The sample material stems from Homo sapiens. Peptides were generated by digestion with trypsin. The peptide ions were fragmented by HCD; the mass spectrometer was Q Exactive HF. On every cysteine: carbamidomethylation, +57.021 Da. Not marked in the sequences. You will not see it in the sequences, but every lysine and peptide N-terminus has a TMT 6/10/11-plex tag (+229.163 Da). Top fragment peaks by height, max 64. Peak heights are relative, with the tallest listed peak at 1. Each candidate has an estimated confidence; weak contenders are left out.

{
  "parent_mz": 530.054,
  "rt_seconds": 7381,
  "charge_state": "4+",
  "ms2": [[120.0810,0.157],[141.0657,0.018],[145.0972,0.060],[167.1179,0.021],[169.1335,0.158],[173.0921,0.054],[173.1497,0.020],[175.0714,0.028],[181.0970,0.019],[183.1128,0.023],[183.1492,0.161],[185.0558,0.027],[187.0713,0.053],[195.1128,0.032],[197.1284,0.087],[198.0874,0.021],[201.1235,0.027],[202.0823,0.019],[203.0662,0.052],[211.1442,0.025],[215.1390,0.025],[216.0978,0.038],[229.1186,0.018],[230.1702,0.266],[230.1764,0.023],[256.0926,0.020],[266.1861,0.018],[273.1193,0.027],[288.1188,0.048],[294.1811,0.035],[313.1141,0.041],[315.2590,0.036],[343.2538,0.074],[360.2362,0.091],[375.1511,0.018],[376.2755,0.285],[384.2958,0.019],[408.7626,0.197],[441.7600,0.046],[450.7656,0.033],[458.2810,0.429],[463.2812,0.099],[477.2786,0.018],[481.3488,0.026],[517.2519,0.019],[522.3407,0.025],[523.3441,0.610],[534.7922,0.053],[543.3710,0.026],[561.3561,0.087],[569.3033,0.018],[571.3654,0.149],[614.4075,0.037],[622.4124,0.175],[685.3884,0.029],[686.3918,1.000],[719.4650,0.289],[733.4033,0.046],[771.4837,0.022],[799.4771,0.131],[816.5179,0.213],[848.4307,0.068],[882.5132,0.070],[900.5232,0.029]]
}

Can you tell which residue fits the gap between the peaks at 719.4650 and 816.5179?
A difference of 97.0529 is observed; it matches proline (P), residue mass 97.0528.

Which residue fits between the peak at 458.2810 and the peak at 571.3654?
gap=113.0844; residue=leucine or isoleucine (L/I); residue mass=113.0841

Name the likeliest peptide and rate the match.
LDLDLTADSQPPVFK
Conf.: firm

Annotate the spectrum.
120.0810 -> F immonium; 145.0972 -> int. TA-CO; 167.1179 -> int. PP-CO; 169.1335 -> int. PV-CO; 173.0921 -> int. TA; 175.0714 -> int. DS-CO; 185.0558 -> int. DS-H2O; 187.0713 -> int. AD; 195.1128 -> int. PP; 197.1284 -> int. PV; 198.0874 -> int. SQ-H2O; 201.1235 -> int. DL-CO; 203.0662 -> int. DS; 215.1390 -> int. LT; 216.0978 -> int. SQ; 229.1186 -> int. DL; 230.1702 -> whole tag; 288.1188 -> int. TAD; 294.1811 -> int. PPV; 315.2590 -> a1; 343.2538 -> b1; 360.2362 -> y4^2; 375.1511 -> int. TADS; 376.2755 -> y1; 408.7626 -> y5^2; 458.2810 -> b2; 523.3441 -> y2; 543.3710 -> a3; 571.3654 -> b3; 622.4124 -> y3; 686.3918 -> b4; 719.4650 -> y4; 771.4837 -> a5; 799.4771 -> b5; 816.5179 -> y5; 882.5132 -> b6-H2O; 900.5232 -> b6